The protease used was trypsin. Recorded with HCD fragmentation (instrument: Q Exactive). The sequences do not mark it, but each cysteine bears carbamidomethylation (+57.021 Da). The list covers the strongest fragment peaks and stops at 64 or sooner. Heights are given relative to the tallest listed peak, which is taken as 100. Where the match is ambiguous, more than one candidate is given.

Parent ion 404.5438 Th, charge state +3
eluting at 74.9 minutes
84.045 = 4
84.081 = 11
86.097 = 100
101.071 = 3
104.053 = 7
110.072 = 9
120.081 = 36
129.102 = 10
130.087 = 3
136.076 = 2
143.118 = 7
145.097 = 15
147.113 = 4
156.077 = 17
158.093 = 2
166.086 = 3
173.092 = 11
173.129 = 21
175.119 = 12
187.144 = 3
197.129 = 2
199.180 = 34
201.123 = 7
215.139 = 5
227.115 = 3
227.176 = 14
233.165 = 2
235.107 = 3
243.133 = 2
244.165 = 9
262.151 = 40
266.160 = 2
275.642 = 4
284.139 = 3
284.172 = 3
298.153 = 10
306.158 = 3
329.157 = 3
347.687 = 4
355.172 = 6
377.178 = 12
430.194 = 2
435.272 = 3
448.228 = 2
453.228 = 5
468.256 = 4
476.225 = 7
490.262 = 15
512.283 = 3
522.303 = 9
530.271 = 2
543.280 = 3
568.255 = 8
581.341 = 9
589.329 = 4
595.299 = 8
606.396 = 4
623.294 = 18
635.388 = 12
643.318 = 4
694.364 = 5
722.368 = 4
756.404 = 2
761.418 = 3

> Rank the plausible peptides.
GRDFFVLDSR, near certain, 99%

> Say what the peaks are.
{"y1": 175.119, "y2": 262.151, "y3": 377.178, "y4": 490.262, "y5": 589.329, "b3": 329.157, "b4": 476.225, "b5": 623.294, "b6": 722.368, "y1-NH3": 158.093, "b3-H2O++": 156.077, "a4": 448.228, "a5": 595.299, "a6": 694.364, "L/I immonium": 86.097, "F immonium": 120.081}

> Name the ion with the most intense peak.
The ion at m/z 86.097 is L/I immonium, corresponding to the immonium ion of leucine or isoleucine.

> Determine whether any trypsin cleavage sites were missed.
1, after R2.

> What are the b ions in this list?
b3, b4, b5 and b6.